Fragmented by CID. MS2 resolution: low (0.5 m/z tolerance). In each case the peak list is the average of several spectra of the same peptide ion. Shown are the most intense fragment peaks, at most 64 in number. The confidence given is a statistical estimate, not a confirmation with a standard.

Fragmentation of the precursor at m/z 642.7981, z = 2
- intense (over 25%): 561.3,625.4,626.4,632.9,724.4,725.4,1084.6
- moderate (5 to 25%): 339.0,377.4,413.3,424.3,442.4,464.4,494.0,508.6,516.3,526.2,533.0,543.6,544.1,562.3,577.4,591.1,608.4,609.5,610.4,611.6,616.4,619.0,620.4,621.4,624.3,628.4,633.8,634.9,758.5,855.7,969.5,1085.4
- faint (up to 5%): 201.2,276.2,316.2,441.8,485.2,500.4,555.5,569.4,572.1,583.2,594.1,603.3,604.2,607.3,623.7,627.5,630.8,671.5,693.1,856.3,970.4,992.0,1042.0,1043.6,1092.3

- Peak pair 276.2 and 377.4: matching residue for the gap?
  The observed gap, 101.2, agrees with the residue mass of threonine (T), 101.0.

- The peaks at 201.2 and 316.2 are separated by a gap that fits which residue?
  Taking the difference yields 115.0, in agreement with aspartate (D), residue mass 115.0.

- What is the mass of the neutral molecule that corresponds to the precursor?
  1283.582 Da = 2 × (m/z − 1.00728).

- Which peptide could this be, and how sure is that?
  TVDNMPYSTTR
Certainty: very strong, 99%

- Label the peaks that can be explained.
  201.2: b2 | 276.2: y2 | 316.2: b3 | 377.4: y3 | 413.3: b4-NH3 | 464.4: y4 | 561.3: b5 | 562.3: b5 iso1 | 724.4: y6 | 725.4: y6 iso1 | 969.5: y8 | 970.4: y8 iso1 | 1084.6: y9 | 1085.4: y9 iso1